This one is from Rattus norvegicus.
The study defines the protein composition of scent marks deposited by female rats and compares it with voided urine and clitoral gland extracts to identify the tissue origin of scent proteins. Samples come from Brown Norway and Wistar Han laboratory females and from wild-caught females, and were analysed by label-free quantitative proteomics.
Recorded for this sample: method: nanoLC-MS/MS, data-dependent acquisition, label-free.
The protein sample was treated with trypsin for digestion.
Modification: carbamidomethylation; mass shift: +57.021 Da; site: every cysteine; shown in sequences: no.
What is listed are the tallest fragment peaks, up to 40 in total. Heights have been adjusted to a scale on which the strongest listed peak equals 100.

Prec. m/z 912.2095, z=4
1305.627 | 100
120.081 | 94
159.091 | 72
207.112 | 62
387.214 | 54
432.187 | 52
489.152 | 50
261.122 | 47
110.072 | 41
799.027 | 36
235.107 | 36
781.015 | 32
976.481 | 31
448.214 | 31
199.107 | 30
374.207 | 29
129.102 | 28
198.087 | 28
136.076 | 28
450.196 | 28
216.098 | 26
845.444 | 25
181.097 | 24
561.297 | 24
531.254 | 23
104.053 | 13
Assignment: SFNTVPYIVGFNKQEFGWIIPTMMGNLLSEGR (confidence 0.90)
Molecular formula: C168H253N41O46S2
Theoretical neutral mass: 3644.8160 Da
Intensity explained: 74%
Bond coverage: 8 of 31
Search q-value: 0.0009
Neutral mass: 3644.809 Da
Stretches of unproven order: S1-F2, N3-T4, V5-I20, P21-M23, G25-L27, E30-R32
What each peak is: 181.097 y(3)++; 448.214 y(4); 561.297 y(5); 845.444 y(8); 976.481 y(9); 1305.627 y(12); 235.107 b(2); 450.196 b(4); 216.098 y(4)-NH3++; 432.187 b(4)-H2O; 531.254 b(5)-H2O; 207.112 a(2); 199.107 int. PT; 261.122 int. PY; 374.207 int. PYI; 104.053 imm M; 120.081 imm F; 136.076 imm Y; 159.091 imm W